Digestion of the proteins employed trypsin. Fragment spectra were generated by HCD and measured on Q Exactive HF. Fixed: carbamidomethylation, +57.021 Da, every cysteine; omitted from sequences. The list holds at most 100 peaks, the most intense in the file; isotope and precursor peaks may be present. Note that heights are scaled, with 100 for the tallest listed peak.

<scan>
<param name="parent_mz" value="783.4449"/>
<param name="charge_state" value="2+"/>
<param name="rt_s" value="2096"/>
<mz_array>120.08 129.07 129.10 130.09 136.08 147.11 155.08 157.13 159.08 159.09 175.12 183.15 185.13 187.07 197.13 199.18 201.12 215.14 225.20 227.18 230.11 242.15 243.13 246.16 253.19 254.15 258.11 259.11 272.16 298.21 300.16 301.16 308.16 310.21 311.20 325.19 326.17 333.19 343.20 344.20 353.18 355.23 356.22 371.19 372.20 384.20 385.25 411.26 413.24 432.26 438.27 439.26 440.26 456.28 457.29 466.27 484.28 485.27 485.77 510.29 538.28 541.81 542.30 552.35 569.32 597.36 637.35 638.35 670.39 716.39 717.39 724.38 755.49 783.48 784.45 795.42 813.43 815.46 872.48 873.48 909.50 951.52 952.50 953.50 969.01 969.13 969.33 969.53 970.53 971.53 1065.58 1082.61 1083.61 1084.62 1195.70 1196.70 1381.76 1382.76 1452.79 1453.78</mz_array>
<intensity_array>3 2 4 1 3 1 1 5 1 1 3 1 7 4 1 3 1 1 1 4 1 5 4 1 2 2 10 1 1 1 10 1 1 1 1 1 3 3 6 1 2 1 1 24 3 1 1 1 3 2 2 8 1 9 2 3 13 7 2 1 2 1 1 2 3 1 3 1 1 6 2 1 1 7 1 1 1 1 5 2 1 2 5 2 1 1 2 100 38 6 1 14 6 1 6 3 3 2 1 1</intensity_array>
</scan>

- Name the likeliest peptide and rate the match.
  IAGELLPGVFHVSAR, probability 99%

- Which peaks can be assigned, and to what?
  imm. F 120.08, internal AG 129.07, internal PG 155.08, a2 157.13, internal SA 159.08, y1 175.12, b2 185.13, internal GE 187.07, internal LL-CO 199.18, internal EL-CO 215.14, internal LL 227.18, b3 242.15, internal EL 243.13, y2 246.16, internal PGV 254.15, internal AGE 258.11, internal AGE iso1 259.11, internal GEL 300.16, internal GEL iso1 301.16, y3 333.19, a4 343.20, a4 iso1 344.20, b4-H2O 353.18, internal ELL 356.22, b4 371.19, b4 iso1 372.20, internal VFH 384.20, internal GELL 413.24, y4 432.26, a5 456.28, a5 iso1 457.29, b5-H2O 466.27, b5 484.28, y9 2+ 485.27, y9 2+ iso1 485.77, internal PGVFH 538.28, y10 2+ 541.81, b6 597.36, internal PGVFHV 637.35, internal PGVFHV iso1 638.35, y6 716.39, y6 iso1 717.39, y7 815.46, y8 872.48, y8 iso1 873.48, y9-H2O 951.52, y9-NH3 952.50, y9-NH3 iso1 953.50, y9 969.53, y9 iso1 970.53, y9 iso2 971.53, y10-NH3 1065.58, y10 1082.61, y10 iso1 1083.61, y10 iso2 1084.62, y11 1195.70, y11 iso1 1196.70, y13 1381.76, y13 iso1 1382.76, y14 1452.79, y14 iso1 1453.78

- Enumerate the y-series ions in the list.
  y1, y2, y3, y4, y6, y7, y8, y9, y10, y11, y13 and y14.

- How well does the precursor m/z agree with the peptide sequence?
  The error is +1.7 ppm relative to the theoretical m/z of 783.4436.

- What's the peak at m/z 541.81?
  The peak at m/z 541.81 is the ion y10 2+, which here means the last 10 residues (LPGVFHVSAR), charge 2+.